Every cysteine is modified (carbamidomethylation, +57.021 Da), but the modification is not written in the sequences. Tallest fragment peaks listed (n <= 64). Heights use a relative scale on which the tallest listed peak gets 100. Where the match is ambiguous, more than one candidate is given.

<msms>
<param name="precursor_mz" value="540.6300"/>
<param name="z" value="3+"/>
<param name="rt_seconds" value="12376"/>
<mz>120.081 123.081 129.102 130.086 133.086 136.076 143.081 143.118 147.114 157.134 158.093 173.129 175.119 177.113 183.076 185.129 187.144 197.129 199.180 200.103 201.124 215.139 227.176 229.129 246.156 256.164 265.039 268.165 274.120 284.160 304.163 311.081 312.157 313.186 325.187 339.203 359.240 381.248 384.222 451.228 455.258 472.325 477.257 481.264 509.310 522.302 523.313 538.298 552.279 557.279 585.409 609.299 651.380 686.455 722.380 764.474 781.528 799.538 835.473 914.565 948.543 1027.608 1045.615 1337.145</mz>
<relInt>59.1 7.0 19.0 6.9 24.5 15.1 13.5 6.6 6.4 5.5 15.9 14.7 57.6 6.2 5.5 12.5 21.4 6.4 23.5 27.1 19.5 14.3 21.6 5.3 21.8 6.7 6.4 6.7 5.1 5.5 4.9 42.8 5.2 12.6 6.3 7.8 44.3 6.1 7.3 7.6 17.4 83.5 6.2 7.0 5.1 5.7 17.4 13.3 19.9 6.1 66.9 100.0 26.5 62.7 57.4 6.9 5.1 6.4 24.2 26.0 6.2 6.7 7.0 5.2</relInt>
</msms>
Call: AAMTSLMDLTLLLAR
Posterior probability: 99%
Modifications: none | Molecular formula: C70H126N18O21S2 | Monoisotopic mass: 1618.8786 Da | Precursor mass error: -6.5 ppm | Intensity explained: 38% | Backbone bonds with an ion: 11 of 14 | Taxon: Homo sapiens
Fragment assignments:
175.119 → y1
246.156 → y2
359.240 → y3
472.325 → y4
585.409 → y5
686.455 → y6
799.538 → y7
914.565 → y8
1045.615 → y9
523.313 → y9^2
143.081 → b2
274.120 → b3
158.093 → y1-17
229.129 → y2-17
781.528 → y7-18
1027.608 → y9-18
557.279 → b6-18

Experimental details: The sample was obtained from Homo sapiens. The sample: run type: fraction series; strain: HEK293; material: cells; dose: 250 µg peptide; fraction: 05. Enzymatic digestion was performed using trypsin. Fragmentation type: HCD.